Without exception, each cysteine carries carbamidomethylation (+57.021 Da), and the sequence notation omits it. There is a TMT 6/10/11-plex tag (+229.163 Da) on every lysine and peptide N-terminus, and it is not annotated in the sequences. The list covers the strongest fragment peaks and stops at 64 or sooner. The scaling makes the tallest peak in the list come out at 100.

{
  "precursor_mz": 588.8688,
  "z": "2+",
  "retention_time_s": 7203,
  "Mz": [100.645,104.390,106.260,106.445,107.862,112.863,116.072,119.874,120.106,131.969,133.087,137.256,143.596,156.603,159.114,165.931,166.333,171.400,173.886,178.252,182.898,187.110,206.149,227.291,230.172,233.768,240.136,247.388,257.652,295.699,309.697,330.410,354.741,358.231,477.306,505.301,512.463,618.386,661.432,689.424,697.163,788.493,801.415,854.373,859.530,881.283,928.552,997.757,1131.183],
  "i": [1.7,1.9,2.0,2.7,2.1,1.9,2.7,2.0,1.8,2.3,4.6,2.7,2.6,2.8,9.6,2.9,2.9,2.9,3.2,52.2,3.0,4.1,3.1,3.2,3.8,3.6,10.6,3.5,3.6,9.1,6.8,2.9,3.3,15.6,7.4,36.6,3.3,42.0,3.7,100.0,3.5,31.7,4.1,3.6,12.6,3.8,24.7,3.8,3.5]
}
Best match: QFIAVASVL [0.98]
Elemental formula: C53[13C]4H94N11[15N]O14 | Error: +9.6 ppm | Matched intensity: 62% | Bond coverage: 6 of 8 | Taxon: Desulfitobacterium hafniense | Precursor neutral mass: 1175.723 Da | Residues the ladder does not order: S7-L9
Annotation:
159.11 int(SV-CO)
187.11 int(SV)
230.17 intact tag
358.23 b1
477.31 a2
505.30 b2
618.39 b3
661.43 a4
689.42 b4
788.49 b5
859.53 b6
928.55 b7-H2O

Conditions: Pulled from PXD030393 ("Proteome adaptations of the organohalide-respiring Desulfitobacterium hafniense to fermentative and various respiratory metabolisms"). This one is from Desulfitobacterium hafniense DCB-2. Digest: trypsin. Fragmentation: HCD; instrument: Orbitrap Fusion Lumos.